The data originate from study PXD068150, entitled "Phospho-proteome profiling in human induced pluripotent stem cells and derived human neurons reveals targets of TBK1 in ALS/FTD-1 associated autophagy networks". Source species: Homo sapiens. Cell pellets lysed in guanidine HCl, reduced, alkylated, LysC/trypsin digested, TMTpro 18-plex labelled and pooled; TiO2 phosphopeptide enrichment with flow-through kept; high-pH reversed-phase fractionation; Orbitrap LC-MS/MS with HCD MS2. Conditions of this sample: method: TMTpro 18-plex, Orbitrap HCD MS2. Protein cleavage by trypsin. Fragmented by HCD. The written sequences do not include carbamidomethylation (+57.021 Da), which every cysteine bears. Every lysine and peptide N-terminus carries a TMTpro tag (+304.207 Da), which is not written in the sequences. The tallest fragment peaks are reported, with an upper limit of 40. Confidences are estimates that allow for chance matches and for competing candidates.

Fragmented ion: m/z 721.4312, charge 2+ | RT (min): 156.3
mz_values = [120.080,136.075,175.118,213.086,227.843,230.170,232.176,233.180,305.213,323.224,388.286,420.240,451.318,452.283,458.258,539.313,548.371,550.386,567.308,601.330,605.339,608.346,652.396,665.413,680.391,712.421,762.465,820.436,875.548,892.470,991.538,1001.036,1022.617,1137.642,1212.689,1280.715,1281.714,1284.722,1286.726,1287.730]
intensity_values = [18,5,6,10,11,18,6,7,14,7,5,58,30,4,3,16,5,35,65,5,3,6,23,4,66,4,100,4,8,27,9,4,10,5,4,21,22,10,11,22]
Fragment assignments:
* 451.318 = y1
* 550.386 = y2
* 665.413 = y3
* 762.465 = y4
* 875.548 = y5
* 1022.617 = y6
* 420.240 = b1
* 567.308 = b2
* 680.391 = b3
* 892.470 = b5
* 991.538 = b6
* 539.313 = a2
* 652.396 = a3
* 712.421 = precursor-H2O^2+
* 213.086 = PD internal
* 120.080 = Imm-F
* 305.213 = intact tag
Best match: DFIPDVK, probability 0.99
Modified residues: only the fixed ones
Theoretical neutral mass: 1440.8474 Da
From protein: Phosphoserine aminotransferase (PSAT1, Q9Y617)
Location: 163-169
Species: Homo sapiens
Measured neutral mass: 1440.848 Da
Residues the ladder does not order: none